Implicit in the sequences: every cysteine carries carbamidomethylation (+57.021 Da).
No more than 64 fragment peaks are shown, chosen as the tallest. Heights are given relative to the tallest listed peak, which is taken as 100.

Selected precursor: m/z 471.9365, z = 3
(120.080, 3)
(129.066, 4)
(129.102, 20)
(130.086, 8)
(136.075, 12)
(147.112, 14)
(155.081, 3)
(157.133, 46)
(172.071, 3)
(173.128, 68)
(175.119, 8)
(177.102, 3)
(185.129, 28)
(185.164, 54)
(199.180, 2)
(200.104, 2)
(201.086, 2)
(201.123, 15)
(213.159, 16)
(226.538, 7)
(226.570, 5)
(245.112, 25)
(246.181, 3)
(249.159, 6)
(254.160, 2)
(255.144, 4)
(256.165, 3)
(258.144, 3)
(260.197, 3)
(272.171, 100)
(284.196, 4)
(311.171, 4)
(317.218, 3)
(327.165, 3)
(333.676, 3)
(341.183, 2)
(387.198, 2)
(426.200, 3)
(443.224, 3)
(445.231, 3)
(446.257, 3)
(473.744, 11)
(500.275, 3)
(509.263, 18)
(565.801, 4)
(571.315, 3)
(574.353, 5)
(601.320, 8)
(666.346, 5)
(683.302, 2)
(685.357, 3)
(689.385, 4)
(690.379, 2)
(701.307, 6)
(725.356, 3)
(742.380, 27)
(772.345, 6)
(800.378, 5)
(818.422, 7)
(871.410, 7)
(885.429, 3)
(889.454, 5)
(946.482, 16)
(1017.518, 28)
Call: VIAIAGAEDKEAVK [confident]
PTMs: none
Theoretical neutral mass: 1412.7875 Da
Precursor mass error: +0.1 ppm
Matched intensity: 35%
Cleavages seen: 12 of 13
Precursor neutral mass: 1412.788 Da
Order taken from the database: V1-I2
Matched peaks: 147.112 [y1] | 246.181 [y2] | 317.218 [y3] | 446.257 [y4] | 574.353 [y5] | 689.385 [y6] | 818.422 [y7] | 889.454 [y8] | 445.231 [y8 2+] | 946.482 [y9] | 473.744 [y9 2+] | 1017.518 [y10] | 509.263 [y10 2+] | 565.801 [y11 2+] | 601.320 [y12 2+] | 213.159 [b2] | 284.196 [b3] | 129.102 [y1-H2O] | 130.086 [y1-NH3] | 185.164 [a2] | 200.104 [int(AGA)] | 256.165 [int(AIA)]
Looks chimeric with: SLGNAIDPR, 2+, precursor 471.75. Ions: 175.119 [y1] | 201.123 [b2] | 258.144 [b3] | 272.171 [y2] | 387.198 [y3] | 443.224 [b5] | 571.315 [y5] | 685.357 [y6] | 742.380 [y7]

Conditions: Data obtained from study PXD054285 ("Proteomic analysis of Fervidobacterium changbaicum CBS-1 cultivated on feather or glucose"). This one is from Fervidobacterium changbaicum. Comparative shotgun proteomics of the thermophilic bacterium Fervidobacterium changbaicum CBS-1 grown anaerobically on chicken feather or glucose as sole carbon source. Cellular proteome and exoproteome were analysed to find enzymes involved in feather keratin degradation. Sample conditions: strain: CBS-1; genome: CP026721. Protease: trypsin. The data come from Orbitrap Exploris 480.